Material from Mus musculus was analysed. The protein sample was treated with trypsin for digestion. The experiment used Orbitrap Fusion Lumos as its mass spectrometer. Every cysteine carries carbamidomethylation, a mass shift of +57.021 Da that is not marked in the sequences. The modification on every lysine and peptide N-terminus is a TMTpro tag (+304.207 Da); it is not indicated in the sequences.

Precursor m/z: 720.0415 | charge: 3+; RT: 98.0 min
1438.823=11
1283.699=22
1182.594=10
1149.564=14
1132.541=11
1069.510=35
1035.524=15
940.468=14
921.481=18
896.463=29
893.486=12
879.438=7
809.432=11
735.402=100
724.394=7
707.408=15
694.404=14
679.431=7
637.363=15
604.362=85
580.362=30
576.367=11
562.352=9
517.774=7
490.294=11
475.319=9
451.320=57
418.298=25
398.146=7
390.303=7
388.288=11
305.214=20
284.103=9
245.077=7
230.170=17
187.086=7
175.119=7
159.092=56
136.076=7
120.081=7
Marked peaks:
y1 +K 451.320
y2 +E 580.362
y3 +N 694.404
y4 +D 809.432
y5 +S 896.463
b1 +L 418.298
b2 +G 475.319
b3 +E 604.362
b4 +M 735.402
b5 +W 921.481
b6 +N 1035.524
b7 +N 1149.564
y2-H2O 562.352
y5-NH3 879.438
b7-NH3 1132.541
a1 390.303
a3 576.367
a4 707.408
a5 893.486
imm W 159.092
tag ion 305.214
Best hit: LGEMWNNLSDNEK
Reliability: near certain
Alternative assignments: none
Theoretical neutral mass: 2157.1021 Da | Mass error: +0.2 ppm | Intensity explained: 72% | Protein's organism: Mus musculus | Stretches of unproven order: none
Probable second peptide in the scan: GQFSTDELVAEVEK [z=3] - b2 490.294, b3 637.363, y3 679.431, b4 724.394, b6 940.468, b7 1069.510, b8 1182.594